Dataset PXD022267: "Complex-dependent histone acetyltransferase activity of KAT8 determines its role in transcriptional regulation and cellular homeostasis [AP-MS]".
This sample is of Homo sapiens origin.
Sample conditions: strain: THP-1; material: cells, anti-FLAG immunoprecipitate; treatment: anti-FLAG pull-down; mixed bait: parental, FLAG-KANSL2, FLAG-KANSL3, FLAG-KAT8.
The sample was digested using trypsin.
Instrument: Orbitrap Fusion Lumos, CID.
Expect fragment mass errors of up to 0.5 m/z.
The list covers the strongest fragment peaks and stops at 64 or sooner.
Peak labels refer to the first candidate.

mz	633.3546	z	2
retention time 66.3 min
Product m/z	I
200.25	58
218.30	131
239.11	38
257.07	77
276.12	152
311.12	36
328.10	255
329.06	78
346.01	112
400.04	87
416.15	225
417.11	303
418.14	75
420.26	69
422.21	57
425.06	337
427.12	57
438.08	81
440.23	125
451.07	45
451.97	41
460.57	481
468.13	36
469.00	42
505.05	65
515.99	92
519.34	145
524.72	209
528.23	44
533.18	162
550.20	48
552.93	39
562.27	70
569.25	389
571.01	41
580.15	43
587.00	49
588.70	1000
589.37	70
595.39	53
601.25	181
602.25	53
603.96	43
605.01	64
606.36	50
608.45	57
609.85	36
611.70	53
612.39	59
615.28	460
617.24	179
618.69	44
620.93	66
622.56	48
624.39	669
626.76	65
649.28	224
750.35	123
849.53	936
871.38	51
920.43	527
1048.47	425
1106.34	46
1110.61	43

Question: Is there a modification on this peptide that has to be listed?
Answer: Yes, the following: a TMTpro tag on the N-terminus.

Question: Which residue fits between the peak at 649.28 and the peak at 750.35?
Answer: For a gap of 101.07, the match is threonine (T), with residue mass 101.05.

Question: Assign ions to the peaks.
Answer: 346.01 [y(3)] | 417.11 [y(4)] | 617.24 [y(6)] | 550.20 [b(3)] | 649.28 [b(4)] | 750.35 [b(5)] | 849.53 [b(6)] | 920.43 [b(7)] | 1048.47 [b(8)] | 328.10 [y(3)-H2O] | 400.04 [y(4)-NH3] | 533.18 [b(3)-NH3] | 624.39 [p-H2O 2+] | 418.14 [y(4) isotope]

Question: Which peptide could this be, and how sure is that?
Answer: {"[TMTpro]-SGTVTVAQQA": "99%"}

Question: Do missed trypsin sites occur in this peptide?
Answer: There are none.

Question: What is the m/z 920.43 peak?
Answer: That peak, m/z 920.43, is b(7): the first 7 residues (SGTVTVA), charge 1+.

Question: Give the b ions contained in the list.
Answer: b3, b4, b5, b6, b7 and b8.